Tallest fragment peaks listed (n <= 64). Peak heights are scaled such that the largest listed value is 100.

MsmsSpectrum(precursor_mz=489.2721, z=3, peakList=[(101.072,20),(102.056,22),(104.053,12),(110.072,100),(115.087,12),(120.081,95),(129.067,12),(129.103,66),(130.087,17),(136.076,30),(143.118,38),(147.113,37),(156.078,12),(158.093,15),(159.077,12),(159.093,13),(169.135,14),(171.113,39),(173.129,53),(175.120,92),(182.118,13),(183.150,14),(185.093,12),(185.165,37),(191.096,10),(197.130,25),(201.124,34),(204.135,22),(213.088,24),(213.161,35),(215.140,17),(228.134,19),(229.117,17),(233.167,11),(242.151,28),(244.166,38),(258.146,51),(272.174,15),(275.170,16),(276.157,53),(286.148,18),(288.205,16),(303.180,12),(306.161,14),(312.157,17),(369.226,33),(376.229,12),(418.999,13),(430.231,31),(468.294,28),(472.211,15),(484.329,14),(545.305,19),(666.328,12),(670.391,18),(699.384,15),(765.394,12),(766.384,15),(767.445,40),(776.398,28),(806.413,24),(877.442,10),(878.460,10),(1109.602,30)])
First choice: IAASAAVDPGEVIPR (90%)
Modifications: none
Theoretical neutral mass: 1464.7936 Da
Mass error: +0.6 ppm
Share of listed intensity explained: 13%
Bond coverage: 5 of 14
Organism: Streptomyces rimosus
Measured neutral mass: 1464.794 Da
Fragment matches:
m/z 175.120: y1
m/z 272.174: y2
m/z 484.329: y4
m/z 670.391: y6
m/z 767.445: y7
m/z 158.093: y1-NH3
m/z 102.056: immonium E

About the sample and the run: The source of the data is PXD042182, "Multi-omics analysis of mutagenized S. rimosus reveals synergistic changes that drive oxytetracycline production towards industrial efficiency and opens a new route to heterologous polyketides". Sample origin: Streptomyces rimosus subsp. rimosus. Conditions of this sample: material: cells. Enzymatic digestion was performed using trypsin. These spectra were measured on Q Exactive HF. Processing: isotope clusters collapsed and converted to charge 1; other peaks left as measured.